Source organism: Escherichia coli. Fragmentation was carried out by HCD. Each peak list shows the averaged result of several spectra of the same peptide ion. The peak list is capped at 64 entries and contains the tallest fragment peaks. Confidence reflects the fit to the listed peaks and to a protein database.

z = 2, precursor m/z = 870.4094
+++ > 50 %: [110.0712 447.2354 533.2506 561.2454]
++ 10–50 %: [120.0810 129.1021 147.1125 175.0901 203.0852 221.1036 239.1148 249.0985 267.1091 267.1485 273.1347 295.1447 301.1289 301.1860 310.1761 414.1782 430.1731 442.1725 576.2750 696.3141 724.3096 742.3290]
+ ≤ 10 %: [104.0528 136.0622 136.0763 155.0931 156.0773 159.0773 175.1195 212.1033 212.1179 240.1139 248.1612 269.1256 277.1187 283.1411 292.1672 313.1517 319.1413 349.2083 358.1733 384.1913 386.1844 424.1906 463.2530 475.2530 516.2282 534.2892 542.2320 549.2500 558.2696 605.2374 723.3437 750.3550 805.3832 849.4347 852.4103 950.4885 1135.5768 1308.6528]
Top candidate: MATGATAN(deam)ATVTDANTTK - 99%
Share of listed intensity explained: 12% | Cleavages seen: 9 of 17 | Protein's organism: Escherichia coli | Order taken from the database: M1-A2, T3-A9, T12-D13
Ion assignments: 104.0528 -> imm(M), 129.1021 -> y1-H2O, 147.1125 -> y1, 175.0901 -> a2, 203.0852 -> b2, 248.1612 -> y2, 349.2083 -> y3, 414.1782 -> b5-H2O, 463.2530 -> y4, 534.2892 -> y5, 750.3550 -> y7, 849.4347 -> y8, 950.4885 -> y9